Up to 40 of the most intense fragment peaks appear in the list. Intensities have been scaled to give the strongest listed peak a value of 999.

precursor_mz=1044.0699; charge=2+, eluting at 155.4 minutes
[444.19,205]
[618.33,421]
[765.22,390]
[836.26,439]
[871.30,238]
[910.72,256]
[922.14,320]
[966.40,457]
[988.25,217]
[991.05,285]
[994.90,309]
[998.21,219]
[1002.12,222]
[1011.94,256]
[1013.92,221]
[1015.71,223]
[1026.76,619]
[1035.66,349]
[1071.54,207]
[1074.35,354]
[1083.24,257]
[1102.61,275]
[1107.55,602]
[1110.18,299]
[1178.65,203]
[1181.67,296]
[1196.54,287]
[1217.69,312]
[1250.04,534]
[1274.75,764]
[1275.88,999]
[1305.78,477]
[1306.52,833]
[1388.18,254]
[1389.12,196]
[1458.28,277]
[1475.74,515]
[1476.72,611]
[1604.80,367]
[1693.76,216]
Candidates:
  EQLLQSNPVLEAFGNAK(+229.16) (fair)
Measured neutral mass: 2086.125 Da
Fragment annotation:
| m/z | ion |
|---|---|
| 1274.75 | y10 |
| 1475.74 | y12 |
| 836.26 | y6 |
| 618.33 | y4 |
| 765.22 | y5 |
| 1693.76 | b16-18 |

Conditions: Sample organism: Homo sapiens. Brain capillaries lysed in DDM buffer, sonicated, reduced/alkylated, TCA-precipitated, LysC/trypsin digested, TMT 10-plex labelled, pooled, high-pH reversed-phase fractionated into 8 fractions; LC-MS2/MS3 on Orbitrap Fusion. Cleavage enzyme: trypsin. The peptide ions were fragmented by CID; the mass spectrometer was Orbitrap Fusion. The fragment scans are low resolution (about ±0.5 m/z).